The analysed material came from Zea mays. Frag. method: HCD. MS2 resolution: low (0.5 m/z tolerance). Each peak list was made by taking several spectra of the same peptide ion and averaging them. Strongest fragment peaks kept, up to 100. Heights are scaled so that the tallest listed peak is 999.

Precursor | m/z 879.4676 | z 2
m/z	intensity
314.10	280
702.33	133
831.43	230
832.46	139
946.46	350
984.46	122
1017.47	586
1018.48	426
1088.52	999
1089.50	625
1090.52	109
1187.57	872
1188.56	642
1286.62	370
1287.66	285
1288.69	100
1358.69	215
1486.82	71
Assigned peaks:
702.33 → y6
831.43 → y7
832.46 → y7 iso1
946.46 → y8
1017.47 → y9
1018.48 → y9 iso1
1088.52 → y10
1089.50 → y10 iso1
1187.57 → y11
1188.56 → y11 iso1
1286.62 → y12
1287.66 → y12 iso1
1486.82 → y14
Proposed peptide: SALEAVVAADEELTALR
How sure: 99%
Not ruled out: none in contention
Mods: none | Monoisotopic mass: 1756.9207 Da | Share of listed intensity explained: 87% | Order taken from the database: S1-L3, E4-A5, E12-R17